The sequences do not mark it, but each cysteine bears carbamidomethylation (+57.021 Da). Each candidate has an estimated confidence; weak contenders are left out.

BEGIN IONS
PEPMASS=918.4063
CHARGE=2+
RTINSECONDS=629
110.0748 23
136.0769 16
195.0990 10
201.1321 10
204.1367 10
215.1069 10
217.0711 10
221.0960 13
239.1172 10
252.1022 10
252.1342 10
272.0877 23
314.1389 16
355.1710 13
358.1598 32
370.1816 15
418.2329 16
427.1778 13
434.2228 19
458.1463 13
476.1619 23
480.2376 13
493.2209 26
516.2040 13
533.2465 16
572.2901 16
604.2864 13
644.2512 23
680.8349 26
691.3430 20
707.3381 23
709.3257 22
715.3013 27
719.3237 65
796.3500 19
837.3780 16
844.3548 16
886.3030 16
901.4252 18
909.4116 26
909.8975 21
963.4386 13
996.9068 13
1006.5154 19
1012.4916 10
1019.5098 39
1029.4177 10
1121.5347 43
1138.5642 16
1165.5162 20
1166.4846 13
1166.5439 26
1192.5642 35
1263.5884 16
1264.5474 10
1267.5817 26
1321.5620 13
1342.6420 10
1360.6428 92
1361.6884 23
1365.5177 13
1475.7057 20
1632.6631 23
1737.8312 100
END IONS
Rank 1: DASSDPAADTTSLADAEAK
Confidence: almost certain
Molecular formula: C73H118N20O35
Precursor error: -4.8 ppm
Share of listed intensity explained: 32%
Bonds covered: 9 of 18
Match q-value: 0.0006
Identified fragments: 1360.6428 (y14), 1121.5347 (y11), 1192.5642 (y12), 715.3013 (b8), 909.4116 (p-H2O 2+), 680.8349 (y14 2+), 476.1619 (b5), 644.2512 (b7), 909.8975 (p-NH3 2+), 1475.7057 (y15), 1006.5154 (y10), 418.2329 (y4), 533.2465 (y5), 1263.5884 (y13), 458.1463 (b5-H2O), 604.2864 (y6), 1342.6420 (y14-H2O)

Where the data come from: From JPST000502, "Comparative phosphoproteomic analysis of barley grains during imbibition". Experimental condition: organism: Hordeum vulgare; strain: Golden Promise; material: embryo; extract: phosphopeptide enrichment (HAMMOC, titania). Digestion protease: trypsin. The peptides were measured on TripleTOF 5600.